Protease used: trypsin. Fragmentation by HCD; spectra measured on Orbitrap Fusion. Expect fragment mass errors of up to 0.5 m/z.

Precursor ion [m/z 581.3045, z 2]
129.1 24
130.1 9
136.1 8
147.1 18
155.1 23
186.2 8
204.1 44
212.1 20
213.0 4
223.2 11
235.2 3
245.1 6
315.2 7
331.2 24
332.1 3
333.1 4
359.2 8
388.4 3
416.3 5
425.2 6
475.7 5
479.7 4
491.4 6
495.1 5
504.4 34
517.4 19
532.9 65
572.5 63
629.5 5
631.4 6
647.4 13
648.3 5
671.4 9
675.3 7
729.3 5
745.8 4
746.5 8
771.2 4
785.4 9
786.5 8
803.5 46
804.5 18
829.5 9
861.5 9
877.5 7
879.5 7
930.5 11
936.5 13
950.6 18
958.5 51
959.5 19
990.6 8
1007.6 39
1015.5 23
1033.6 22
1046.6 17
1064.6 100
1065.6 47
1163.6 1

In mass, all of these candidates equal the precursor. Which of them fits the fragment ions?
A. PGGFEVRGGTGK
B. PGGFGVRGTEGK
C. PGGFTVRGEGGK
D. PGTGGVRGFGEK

B
Matched fragment ions of the b and y series: 15 for A, 22 for B, 15 for C and 10 for D.

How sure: 0.99
Fragment matches: 129.1: y1-H2O, 147.1: y1, 155.1: b2, 186.2: y2-H2O, 204.1: y2, 212.1: b3, 331.2: a4, 333.1: y3, 359.2: b4, 388.4: a5, 475.7: y9 2+, 491.4: y5, 504.4: y10 2+, 532.9: y11 2+, 572.5: precursor-H2O 2+, 647.4: y6, 648.3: y6 iso1, 671.4: b7, 729.3: y7-NH3, 746.5: y7, 785.4: y8-H2O, 803.5: y8, 804.5: y8 iso1, 829.5: b9, 930.5: a10, 950.6: y9, 958.5: b10, 959.5: b10 iso1, 990.6: y10-NH3, 1007.6: y10, 1015.5: b11, 1046.6: y11-H2O, 1064.6: y11, 1065.6: y11 iso1